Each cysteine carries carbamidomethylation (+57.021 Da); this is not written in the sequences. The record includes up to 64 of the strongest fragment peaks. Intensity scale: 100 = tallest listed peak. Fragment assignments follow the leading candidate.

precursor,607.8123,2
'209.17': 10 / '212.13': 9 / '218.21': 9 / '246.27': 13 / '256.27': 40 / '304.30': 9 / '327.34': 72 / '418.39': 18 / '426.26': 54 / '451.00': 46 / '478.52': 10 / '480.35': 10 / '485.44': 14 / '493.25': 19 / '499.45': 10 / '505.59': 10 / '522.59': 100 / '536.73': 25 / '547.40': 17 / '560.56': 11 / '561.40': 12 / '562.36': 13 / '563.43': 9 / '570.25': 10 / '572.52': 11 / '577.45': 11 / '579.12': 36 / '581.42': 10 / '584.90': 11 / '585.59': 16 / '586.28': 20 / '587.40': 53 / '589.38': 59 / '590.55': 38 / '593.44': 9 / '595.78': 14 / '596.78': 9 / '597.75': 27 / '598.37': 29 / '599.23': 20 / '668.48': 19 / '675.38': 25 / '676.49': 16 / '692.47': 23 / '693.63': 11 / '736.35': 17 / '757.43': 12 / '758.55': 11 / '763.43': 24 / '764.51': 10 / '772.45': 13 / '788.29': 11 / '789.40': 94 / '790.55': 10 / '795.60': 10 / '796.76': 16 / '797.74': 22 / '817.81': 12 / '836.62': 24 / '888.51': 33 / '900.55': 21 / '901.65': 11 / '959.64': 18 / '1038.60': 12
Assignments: 304.30 = y2 +ER, 418.39 = y3 +N, 547.40 = y4 +E, 675.38 = y5 +Q, 789.40 = y6 +N, 888.51 = y7 +V, 959.64 = y8 +A, 480.35 = y8 2+, 256.27 = b2 +[Carbamyl]-VL, 327.34 = b3 +A, 426.26 = b4 +V, 668.48 = b6 +NQ, 772.45 = y6-NH3, 790.55 = y6 M+1
Proposed peptides: {"[Carbamyl]-VLAVNQENER": "85%", "none of these": "15%"}
Modifications: carbamylation on the N-terminus
Elemental formula: C49H83N17O19
Calculated mass: 1213.6051 Da
Mass error: +4.1 ppm
Explained intensity: 31%
Cleavages seen: 7 of 9
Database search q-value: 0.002
Organism: Mus musculus
Neutral mass: 1213.610 Da

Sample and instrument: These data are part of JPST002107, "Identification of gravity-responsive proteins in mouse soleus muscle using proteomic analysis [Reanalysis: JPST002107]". Organism of origin: Mus musculus. Proteolysis was carried out with trypsin. The instrument in this experiment was LTQ Orbitrap Elite; ions were fragmented by CID. MS2 resolution: low (0.5 m/z tolerance).